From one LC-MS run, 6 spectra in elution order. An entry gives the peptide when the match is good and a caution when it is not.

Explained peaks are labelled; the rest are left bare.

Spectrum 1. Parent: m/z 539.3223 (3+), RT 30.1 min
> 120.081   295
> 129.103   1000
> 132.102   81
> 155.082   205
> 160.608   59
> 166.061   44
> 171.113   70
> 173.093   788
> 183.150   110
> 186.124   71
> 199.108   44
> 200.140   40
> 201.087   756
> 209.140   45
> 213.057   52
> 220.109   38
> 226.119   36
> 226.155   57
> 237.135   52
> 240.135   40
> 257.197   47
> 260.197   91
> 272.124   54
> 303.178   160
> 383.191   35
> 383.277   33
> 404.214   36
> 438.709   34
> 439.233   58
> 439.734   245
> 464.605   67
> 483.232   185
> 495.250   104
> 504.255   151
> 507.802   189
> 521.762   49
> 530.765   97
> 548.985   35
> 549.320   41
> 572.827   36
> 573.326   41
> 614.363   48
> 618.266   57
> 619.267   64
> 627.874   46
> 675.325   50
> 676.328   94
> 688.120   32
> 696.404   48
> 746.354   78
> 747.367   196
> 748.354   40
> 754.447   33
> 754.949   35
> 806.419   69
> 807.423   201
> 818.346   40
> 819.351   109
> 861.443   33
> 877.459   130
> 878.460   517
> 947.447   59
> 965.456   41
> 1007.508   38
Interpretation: no peptide assigned

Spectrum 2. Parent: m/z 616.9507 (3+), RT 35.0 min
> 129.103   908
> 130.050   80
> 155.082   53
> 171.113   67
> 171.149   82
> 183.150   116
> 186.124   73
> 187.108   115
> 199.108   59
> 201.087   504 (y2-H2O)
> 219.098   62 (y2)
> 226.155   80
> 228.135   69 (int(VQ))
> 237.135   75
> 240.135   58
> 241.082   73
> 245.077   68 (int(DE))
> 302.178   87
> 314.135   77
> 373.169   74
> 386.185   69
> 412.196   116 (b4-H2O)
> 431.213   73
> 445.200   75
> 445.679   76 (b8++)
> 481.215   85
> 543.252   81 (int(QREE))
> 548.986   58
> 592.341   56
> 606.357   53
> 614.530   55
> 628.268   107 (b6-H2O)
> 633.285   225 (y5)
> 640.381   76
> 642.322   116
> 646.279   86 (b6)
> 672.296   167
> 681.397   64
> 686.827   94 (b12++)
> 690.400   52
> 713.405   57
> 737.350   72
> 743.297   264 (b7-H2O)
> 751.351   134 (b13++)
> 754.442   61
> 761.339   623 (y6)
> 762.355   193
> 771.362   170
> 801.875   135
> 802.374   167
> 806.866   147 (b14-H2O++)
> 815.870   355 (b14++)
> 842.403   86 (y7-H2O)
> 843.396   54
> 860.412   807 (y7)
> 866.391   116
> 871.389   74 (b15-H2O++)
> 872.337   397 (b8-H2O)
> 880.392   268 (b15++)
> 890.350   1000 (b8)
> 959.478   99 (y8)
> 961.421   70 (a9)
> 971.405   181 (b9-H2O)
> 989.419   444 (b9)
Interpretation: EGSRTDDEVVQREEEA
Probability: 99%
Mods: none | Taxon: Homo sapiens

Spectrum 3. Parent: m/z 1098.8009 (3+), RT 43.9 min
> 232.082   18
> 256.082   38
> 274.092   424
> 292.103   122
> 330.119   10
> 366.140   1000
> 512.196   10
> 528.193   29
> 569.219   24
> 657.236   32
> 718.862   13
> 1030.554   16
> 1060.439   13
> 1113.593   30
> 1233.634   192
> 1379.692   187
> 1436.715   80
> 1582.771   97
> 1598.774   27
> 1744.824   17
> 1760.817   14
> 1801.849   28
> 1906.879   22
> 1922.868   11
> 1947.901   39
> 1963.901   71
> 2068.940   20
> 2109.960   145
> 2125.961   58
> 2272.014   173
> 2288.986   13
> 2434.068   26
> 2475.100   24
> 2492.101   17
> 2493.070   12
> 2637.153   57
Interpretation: unidentified

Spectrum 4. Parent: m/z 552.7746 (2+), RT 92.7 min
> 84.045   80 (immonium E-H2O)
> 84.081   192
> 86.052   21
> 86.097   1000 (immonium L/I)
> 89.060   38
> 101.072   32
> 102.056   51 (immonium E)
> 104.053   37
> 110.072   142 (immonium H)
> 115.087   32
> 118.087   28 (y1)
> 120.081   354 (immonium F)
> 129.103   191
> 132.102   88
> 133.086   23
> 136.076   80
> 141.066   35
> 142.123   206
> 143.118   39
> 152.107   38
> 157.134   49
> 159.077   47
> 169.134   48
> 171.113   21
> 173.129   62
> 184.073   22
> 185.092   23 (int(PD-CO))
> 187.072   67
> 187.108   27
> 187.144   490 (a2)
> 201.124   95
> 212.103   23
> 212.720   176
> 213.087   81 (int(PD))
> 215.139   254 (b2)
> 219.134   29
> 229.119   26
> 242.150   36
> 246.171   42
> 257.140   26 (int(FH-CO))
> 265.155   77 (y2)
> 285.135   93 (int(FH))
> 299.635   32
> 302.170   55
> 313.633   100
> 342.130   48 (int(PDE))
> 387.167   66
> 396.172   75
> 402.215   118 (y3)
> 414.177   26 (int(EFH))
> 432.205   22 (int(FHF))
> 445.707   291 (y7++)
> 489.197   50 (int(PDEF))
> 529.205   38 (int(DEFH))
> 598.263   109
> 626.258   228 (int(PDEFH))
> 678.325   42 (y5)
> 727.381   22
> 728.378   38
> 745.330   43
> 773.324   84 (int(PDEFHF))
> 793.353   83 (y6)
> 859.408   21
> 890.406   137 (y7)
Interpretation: ITPDEFHFV
Probability: 95%
Mods: none | Taxon: Homo sapiens

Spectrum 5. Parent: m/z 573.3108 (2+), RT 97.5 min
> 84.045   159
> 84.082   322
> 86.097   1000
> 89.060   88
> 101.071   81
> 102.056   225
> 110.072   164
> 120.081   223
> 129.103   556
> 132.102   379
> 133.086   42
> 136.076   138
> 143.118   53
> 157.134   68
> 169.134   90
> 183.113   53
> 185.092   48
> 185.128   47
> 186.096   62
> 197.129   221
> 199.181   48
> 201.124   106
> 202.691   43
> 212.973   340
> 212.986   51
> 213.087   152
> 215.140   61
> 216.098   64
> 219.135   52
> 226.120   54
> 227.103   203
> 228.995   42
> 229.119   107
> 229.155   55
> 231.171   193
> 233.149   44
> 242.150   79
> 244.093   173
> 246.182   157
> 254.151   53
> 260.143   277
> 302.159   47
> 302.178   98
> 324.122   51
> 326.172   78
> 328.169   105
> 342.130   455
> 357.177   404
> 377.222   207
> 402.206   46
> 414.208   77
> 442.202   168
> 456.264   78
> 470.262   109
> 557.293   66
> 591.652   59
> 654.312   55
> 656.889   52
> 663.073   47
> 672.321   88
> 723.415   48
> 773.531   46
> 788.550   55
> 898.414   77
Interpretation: none found

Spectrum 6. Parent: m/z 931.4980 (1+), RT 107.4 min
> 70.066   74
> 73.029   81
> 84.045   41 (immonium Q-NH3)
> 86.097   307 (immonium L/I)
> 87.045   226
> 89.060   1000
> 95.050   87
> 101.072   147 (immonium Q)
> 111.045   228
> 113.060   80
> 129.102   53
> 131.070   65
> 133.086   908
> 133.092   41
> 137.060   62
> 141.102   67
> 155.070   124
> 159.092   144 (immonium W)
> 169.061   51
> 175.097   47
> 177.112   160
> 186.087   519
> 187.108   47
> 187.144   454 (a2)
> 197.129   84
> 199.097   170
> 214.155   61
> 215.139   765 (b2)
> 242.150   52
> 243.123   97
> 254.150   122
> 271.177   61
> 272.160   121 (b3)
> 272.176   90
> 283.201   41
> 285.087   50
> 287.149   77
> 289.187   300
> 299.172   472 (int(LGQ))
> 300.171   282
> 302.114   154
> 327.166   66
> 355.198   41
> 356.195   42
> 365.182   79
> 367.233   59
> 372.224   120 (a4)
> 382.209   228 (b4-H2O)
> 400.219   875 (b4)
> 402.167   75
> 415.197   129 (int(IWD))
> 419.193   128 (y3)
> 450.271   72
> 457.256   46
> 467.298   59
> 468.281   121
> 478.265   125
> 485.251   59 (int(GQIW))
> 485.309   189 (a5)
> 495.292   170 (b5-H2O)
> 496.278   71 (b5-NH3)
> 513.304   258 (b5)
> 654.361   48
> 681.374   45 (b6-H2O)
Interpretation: TLGQIWDV
Probability: 90%
Mods: none | Taxon: Homo sapiens

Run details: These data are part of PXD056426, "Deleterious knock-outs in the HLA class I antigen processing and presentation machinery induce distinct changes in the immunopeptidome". Species: Homo sapiens. The study examines how knocking out single genes of the HLA class I antigen processing and presentation machinery (B2M, TAP1, TAP2, TAPBP, IRF2, PDIA3, ERAP1, GANAB, SPPL3, CANX, CALR) in isogenic HAP1 cells changes the presented immunopeptidome compared with wild type cells. Three biological replicates per clone were immunoprecipitated for HLA-I peptides and measured by DDA and DIA, alongside shotgun proteomics. Conditions of this sample: strain: HAP1; material: cultured cells; extract: HLA class I immunopeptides (W6/32 immunoprecipitation). No protease was added before measurement. For these measurements the instrument was Q Exactive HF and fragmentation was done by HCD.